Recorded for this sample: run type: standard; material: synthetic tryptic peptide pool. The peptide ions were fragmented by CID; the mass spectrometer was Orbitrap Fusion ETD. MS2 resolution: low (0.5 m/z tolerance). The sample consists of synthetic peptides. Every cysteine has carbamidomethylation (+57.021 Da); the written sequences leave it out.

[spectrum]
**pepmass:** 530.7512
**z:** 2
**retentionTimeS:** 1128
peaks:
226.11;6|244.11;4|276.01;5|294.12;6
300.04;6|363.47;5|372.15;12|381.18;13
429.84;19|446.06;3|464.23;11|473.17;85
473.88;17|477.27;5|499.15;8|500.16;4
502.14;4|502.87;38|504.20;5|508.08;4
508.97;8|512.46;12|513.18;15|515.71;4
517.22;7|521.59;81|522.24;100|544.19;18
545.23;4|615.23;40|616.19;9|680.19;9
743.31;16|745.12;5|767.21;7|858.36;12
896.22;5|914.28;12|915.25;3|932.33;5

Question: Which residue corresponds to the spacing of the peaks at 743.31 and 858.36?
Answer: Peak-to-peak difference 115.05; matches aspartate (D), residue mass 115.03.

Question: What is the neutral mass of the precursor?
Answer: The value is 1059.488 Da, the product of (m/z − 1.00728) and 2.

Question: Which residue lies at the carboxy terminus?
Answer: Lysine, written K.

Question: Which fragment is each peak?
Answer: [(473.17, "y8++"), (521.59, "p-H2O++"), (615.23, "y5"), (429.84, "y7++"), (544.19, "y4"), (743.31, "y6"), (381.18, "y3"), (858.36, "y7"), (372.15, "y6++"), (914.28, "b8"), (464.23, "y8-H2O++"), (680.19, "b6"), (616.19, "y5 isotope"), (499.15, "b5-H2O"), (767.21, "b7"), (517.22, "b5"), (300.04, "b3-H2O"), (294.12, "y2"), (276.01, "y2-H2O"), (896.22, "b8-H2O"), (545.23, "y4 isotope"), (446.06, "b4"), (915.25, "b8 isotope")]

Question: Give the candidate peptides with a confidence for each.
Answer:
* DSDKAYSFK	0.99

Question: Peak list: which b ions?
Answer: b4, b5, b6, b7 and b8.